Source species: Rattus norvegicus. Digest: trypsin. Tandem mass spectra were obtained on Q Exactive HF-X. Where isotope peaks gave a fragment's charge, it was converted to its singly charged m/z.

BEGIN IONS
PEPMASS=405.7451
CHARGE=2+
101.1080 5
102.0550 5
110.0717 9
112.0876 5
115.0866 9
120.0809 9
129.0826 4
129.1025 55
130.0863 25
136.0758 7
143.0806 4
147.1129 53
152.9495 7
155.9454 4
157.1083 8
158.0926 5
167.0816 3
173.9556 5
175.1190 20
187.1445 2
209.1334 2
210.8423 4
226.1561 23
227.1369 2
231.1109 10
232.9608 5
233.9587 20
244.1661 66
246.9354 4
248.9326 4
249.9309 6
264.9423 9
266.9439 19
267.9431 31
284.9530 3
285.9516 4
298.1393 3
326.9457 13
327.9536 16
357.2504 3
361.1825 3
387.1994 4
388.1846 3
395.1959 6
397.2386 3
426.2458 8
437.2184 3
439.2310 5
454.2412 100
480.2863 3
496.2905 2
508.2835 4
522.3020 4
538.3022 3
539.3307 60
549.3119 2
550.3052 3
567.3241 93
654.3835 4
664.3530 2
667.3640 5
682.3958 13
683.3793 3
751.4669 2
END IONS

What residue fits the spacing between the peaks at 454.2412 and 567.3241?
The observed gap, 113.0829, agrees with the residue mass of leucine or isoleucine (L/I), 113.0841.

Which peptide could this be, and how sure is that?
RPAELPK
Chance of being right: 98%

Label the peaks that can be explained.
K immonium at 101.1080 | E immonium at 102.0550 | R-NH3 immonium at 112.0876 | y1-H2O at 129.1025 | y1-NH3 at 130.0863 | y1 at 147.1129 | y2-H2O at 226.1561 | y2-NH3 at 227.1369 | y2 at 244.1661 | internal PAE at 298.1393 | y3 at 357.2504 | a4 at 426.2458 | b4-NH3 at 437.2184 | b4 at 454.2412 | internal PAELP at 508.2835 | a5 at 539.3307 | b5-H2O at 549.3119 | b5-NH3 at 550.3052 | b5 at 567.3241 | y6 at 654.3835

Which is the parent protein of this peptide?
GPI inositol-deacylase (Pgap1, Q765A7), residues 717 to 723.

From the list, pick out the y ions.
y1, y2, y3 and y6.